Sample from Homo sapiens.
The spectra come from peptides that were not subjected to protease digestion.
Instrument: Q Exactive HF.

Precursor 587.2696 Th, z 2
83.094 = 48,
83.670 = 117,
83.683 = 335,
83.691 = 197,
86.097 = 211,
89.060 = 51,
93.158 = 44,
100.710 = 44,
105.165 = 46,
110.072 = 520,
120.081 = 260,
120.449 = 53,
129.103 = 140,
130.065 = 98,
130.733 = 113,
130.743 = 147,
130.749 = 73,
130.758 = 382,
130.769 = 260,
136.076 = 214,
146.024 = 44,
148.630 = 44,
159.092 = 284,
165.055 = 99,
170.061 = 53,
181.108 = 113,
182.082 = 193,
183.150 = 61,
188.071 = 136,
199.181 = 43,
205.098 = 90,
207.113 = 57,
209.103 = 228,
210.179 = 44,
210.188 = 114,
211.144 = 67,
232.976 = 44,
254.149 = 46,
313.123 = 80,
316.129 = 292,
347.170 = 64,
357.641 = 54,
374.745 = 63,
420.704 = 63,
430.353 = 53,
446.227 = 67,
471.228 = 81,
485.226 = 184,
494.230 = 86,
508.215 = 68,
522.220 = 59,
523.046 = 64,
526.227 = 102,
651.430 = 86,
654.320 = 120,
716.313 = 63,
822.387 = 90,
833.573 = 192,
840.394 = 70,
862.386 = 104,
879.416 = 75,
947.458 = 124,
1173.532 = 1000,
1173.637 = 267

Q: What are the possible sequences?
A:
1. HADTTKWEW 0.99

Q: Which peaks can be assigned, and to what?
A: 205.098: y1 +W; 209.103: b2 +HA; 526.227: b5 +DTT; 654.320: b6 +K; 840.394: b7 +W; 420.704: b7++; 485.226: b8++ +E; 316.129: y2-H2O; 508.215: b5-H2O; 822.387: b7-H2O; 181.108: a2; 1173.532: p; 446.227: internal-DTTK; 110.072: imm(H); 159.092: imm(W)

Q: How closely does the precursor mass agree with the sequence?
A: Theoretical m/z 587.2698; mass error -0.4 ppm.